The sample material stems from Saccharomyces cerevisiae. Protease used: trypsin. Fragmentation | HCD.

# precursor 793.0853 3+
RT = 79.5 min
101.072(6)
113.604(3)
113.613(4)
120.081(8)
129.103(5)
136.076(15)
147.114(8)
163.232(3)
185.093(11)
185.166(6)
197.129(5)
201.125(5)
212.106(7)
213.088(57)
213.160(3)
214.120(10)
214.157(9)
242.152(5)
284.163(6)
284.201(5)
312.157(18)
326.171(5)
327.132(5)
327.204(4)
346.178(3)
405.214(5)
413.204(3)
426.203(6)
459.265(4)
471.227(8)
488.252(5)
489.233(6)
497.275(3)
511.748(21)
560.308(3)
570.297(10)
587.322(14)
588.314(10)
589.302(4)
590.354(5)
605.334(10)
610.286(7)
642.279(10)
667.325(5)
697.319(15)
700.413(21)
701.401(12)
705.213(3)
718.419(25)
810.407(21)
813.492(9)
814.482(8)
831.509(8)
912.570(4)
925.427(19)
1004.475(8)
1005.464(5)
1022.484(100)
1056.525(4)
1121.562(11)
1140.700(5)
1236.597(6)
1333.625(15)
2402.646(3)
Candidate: QLYTVLIVNPDVPDLSNDSFK [0.99]
PTMs: none | Elemental formula: C108H169N25O35 | Calculated monoisotopic mass: 2376.2213 Da | Precursor mass error: +5.4 ppm | Explained intensity: 88% | Protein match: Large ribosomal subunit protein mL38 (MRPL35, Q06678) | Protein positions: 222-242 | Protein's organism: Saccharomyces cerevisiae | Residues whose order the peaks leave open: Q1-L2, T4-V5, V8-N9, N17-F20
Fragment annotation: {"101.072": "a1", "120.081": "imm(F)", "129.103": "y1-H2O", "136.076": "imm(Y)", "147.114": "y1", "185.093": "internal PD-CO", "185.166": "internal VL-CO", "197.129": "internal VP", "201.125": "internal TV", "212.106": "internal NP", "213.088": "internal PD", "213.160": "internal VL", "214.120": "internal VN", "214.157": "a2", "242.152": "b2", "312.157": "internal PDV", "326.171": "internal PDL", "327.132": "internal NPD", "327.204": "internal IVN", "405.214": "b3", "413.204": "internal PDLS", "426.203": "internal VNPD", "488.252": "b4-H2O", "489.233": "b4-NH3", "511.748": "y9^2", "587.322": "b5-H2O", "588.314": "b5-NH3", "605.334": "b5", "610.286": "y5", "642.279": "internal PDLSND", "667.325": "y12^2", "697.319": "y6", "700.413": "b6-H2O", "701.401": "b6-NH3", "718.419": "b6", "810.407": "y7", "813.492": "b7-H2O", "814.482": "b7-NH3", "831.509": "b7", "912.570": "b8-H2O", "925.427": "y8", "1004.475": "y9-H2O", "1005.464": "y9-NH3", "1022.484": "y9", "1121.562": "y10", "1236.597": "y11", "1333.625": "y12"}